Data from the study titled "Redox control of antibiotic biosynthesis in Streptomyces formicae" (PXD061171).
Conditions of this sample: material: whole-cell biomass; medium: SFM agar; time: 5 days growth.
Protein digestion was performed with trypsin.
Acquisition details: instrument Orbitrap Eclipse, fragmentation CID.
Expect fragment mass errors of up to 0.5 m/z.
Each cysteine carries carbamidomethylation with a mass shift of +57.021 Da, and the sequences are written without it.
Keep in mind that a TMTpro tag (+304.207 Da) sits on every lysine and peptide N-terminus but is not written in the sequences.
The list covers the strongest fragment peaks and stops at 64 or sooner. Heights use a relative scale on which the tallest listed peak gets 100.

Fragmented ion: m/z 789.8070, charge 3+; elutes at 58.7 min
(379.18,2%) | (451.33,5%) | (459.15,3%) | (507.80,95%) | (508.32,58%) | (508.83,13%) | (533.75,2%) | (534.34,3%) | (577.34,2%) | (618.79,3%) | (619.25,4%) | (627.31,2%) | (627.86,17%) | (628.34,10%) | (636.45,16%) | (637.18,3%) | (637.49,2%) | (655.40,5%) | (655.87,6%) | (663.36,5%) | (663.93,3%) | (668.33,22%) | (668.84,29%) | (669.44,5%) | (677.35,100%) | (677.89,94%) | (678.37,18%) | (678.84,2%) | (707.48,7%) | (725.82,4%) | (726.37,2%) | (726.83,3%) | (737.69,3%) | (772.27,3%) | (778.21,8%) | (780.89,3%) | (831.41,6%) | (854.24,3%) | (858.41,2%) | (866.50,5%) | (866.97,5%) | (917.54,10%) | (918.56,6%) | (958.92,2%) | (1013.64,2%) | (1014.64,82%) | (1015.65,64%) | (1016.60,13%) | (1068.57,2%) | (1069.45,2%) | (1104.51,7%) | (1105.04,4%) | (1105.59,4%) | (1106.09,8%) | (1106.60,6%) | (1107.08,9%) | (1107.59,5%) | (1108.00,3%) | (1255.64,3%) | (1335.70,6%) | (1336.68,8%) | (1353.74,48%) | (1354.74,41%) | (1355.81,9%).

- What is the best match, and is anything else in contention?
  KAEESTVPPLAGQK
Reliability: 0.98

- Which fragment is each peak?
  y1 451.33; y7(2+) 507.80; b5(2+) 577.34; b6(2+) 627.86; y3 636.45; b7-H2O(2+) 668.33; b7(2+) 677.35; y4 707.48; b11(2+) 866.50; y6 917.54; y6 iso1 918.56; y7 1014.64; y7 iso1 1015.65; b7 1353.74; b7 iso1 1354.74

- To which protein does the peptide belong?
  non-specific serine/threonine protein kinase (KY5_4098c, A0A291QC80), residues 574 to 587.

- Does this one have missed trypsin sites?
  The sequence shows 1: after K1.

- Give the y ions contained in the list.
  y1, y3, y4, y6 and y7.